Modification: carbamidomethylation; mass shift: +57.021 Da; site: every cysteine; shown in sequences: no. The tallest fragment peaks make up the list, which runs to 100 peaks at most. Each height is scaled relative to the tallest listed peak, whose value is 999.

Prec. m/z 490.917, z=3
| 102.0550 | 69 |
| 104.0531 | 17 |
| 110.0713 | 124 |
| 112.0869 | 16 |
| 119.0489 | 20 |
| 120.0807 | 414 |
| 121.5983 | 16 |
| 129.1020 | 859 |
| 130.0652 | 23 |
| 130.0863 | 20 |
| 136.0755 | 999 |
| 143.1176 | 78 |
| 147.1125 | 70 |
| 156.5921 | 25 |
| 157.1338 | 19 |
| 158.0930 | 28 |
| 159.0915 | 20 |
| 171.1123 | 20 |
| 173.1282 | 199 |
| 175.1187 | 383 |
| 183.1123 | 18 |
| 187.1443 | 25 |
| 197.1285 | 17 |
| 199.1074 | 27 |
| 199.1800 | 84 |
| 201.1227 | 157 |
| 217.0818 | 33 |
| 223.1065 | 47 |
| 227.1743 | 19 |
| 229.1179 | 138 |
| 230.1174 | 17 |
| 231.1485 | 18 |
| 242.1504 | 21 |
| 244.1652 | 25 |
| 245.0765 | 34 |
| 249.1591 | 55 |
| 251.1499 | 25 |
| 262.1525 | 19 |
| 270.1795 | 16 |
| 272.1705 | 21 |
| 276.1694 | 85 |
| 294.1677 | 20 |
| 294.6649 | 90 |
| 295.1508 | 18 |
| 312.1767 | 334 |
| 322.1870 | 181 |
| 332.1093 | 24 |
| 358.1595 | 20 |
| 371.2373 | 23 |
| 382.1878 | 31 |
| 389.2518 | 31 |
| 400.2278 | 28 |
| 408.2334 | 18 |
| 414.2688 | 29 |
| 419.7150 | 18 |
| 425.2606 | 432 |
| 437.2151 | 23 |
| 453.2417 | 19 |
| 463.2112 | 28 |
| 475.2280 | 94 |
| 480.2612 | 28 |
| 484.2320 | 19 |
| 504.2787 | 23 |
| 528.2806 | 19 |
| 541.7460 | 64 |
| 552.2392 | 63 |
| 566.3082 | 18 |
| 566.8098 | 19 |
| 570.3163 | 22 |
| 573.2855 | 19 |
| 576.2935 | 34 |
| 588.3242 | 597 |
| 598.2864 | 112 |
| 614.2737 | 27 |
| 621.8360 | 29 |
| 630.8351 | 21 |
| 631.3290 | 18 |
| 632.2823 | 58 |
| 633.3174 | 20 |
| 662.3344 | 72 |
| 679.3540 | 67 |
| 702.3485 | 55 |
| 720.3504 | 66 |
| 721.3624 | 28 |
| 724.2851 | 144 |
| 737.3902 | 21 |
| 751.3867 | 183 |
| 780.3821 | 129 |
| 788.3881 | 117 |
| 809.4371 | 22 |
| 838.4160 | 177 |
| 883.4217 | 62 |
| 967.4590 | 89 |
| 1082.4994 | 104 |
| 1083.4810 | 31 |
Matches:
1. FKLDESYYLHR | very high
Modifications: none
Molecular formula: C69H99N17O19
Explained intensity: 62%
Fragment assignments:
| m/z | ion |
|---|---|
| 102.06 | imm(E) |
| 110.07 | imm(H) |
| 112.09 | imm(R-NH3) |
| 120.08 | imm(F) |
| 136.08 | imm(Y) |
| 156.59 | y2++ |
| 158.09 | y1-NH3 |
| 175.12 | y1 |
| 201.12 | LD-CO internal |
| 217.08 | ES internal |
| 229.12 | LD internal |
| 245.08 | DE internal |
| 251.15 | LH internal |
| 276.17 | b2 |
| 294.17 | y2-H2O |
| 294.66 | y4++ |
| 295.15 | y2-NH3 |
| 312.18 | y2 |
| 332.11 | DES internal |
| 358.16 | LDE internal |
| 371.24 | b3-H2O |
| 389.25 | b3 |
| 408.23 | y3-NH3 |
| 419.72 | y6++ |
| 425.26 | y3 |
| 475.23 | y7-H2O++ |
| 484.23 | y7++ |
| 504.28 | b4 |
| 541.75 | y8++ |
| 570.32 | y4-H2O |
| 588.32 | y4 |
| 598.29 | y9++ |
| 633.32 | b5 |
| 662.33 | y10++ |
| 702.35 | b6-H2O |
| 720.35 | b6 |
| 751.39 | y5 |
| 838.42 | y6 |
| 883.42 | b7 |
| 967.46 | y7 |

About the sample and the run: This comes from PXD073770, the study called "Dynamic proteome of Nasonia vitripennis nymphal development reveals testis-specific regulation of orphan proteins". organism=Nasonia vitripennis. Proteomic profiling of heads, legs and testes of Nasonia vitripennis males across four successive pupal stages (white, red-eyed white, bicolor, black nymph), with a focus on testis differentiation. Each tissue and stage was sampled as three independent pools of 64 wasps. Digestion of the proteins employed trypsin. Instrument | Q Exactive HF.